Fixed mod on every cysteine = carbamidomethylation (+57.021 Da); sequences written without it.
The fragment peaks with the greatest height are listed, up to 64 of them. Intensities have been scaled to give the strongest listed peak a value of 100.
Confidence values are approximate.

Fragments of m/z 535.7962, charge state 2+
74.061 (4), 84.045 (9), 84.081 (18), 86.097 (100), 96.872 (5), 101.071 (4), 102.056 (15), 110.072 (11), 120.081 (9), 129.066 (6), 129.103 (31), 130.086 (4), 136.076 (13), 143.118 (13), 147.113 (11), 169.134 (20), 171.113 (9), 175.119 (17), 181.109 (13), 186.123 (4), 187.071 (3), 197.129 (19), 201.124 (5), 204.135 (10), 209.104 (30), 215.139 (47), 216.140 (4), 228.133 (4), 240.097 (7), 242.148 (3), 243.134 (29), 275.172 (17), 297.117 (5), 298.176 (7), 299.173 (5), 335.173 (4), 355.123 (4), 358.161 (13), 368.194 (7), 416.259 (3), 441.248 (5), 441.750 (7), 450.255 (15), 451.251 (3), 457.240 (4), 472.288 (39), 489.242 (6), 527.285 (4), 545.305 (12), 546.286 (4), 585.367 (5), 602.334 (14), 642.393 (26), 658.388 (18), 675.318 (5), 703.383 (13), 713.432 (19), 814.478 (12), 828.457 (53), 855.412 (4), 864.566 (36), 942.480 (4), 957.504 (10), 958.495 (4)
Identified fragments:
- 175.119: y1 +R
- 472.288: y4 +PVT
- 585.367: y5 +L
- 642.393: y6 +G
- 713.432: y7 +A
- 828.457: y8 +D
- 957.504: y9 +E
- 243.134: b2 +LE
- 358.161: b3 +D
- 215.139: a2
- 527.285: prec-NH3(2+)
- 101.071: int. AG-CO
- 129.066: int. AG
- 143.118: int. GL-CO
- 169.134: int. PV-CO
- 171.113: int. GL
- 187.071: int. DA
- 197.129: int. PV
- 201.124: int. VT
- 242.148: int. AGL
- 298.176: int. PVT
- 74.061: imm. T
- 84.045: imm. E-H2O
- 86.097: imm. L/I
- 102.056: imm. E
First choice: LEDAGLPVTR (firm, 99%)
Modified residues: none | Molecular formula: C46H79N13O16 | Calculated monoisotopic mass: 1069.5768 Da | Share of listed intensity explained: 55% | Backbone bonds with an ion: 7 of 9 | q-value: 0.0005 | Precursor neutral mass: 1069.578 Da | Stretches of unproven order: P7-T9

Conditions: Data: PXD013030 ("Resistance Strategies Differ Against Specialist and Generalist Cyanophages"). Recorded for this sample: organism: Synechococcus; treatment: cyanophage infection. Proteolysis was carried out with trypsin. Instrument: Q Exactive (fragmentation by HCD).